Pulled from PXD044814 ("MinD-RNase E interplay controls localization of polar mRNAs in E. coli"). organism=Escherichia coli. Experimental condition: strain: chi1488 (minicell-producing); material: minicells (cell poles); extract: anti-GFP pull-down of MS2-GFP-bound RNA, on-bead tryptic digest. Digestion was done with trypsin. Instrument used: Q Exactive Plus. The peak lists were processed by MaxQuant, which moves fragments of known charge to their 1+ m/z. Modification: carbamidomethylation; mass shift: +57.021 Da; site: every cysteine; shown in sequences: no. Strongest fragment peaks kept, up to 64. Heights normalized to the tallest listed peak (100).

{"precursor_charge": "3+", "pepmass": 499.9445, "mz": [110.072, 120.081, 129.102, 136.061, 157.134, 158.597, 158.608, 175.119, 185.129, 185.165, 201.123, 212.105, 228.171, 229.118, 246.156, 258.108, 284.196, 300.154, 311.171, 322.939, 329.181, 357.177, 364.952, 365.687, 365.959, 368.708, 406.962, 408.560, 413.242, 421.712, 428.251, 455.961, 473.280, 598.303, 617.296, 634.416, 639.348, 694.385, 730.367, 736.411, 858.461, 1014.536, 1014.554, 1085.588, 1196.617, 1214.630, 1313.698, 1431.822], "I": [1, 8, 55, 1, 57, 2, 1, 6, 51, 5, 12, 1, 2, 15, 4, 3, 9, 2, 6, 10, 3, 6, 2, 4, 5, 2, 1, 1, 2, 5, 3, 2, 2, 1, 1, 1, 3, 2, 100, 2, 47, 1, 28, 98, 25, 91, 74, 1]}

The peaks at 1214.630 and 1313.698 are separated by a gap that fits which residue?
The peaks are 99.068 apart, matching valine (V) with residue mass 99.068.

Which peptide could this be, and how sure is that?
- ALVEAGVKPCGLGAR	99%

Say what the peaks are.
730.367 -> y7; 1085.588 -> y11; 1214.630 -> y12; 1313.698 -> y13; 157.134 -> a2; 185.129 -> b2; 858.461 -> y8; 1014.554 -> y10; 1196.617 -> y12-H2O; 229.118 -> VE internal; 201.123 -> VE-CO internal; 284.196 -> b3; 357.177 -> y7-NH3 2+; 175.119 -> y1; 365.687 -> y7 2+; 246.156 -> y2; 258.108 -> EAG internal; 473.280 -> y5; 300.154 -> VEA internal; 228.171 -> VK internal; 413.242 -> b4

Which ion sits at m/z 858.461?
The ion y8 gives the peak at m/z 858.461; it corresponds to the last 8 residues (KPCGLGAR), charge 1+.

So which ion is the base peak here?
m/z 730.367, ion y7, the last 7 residues (PCGLGAR), charge 1+.

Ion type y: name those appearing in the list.
y1, y2, y5, y7, y8, y10, y11, y12 and y13.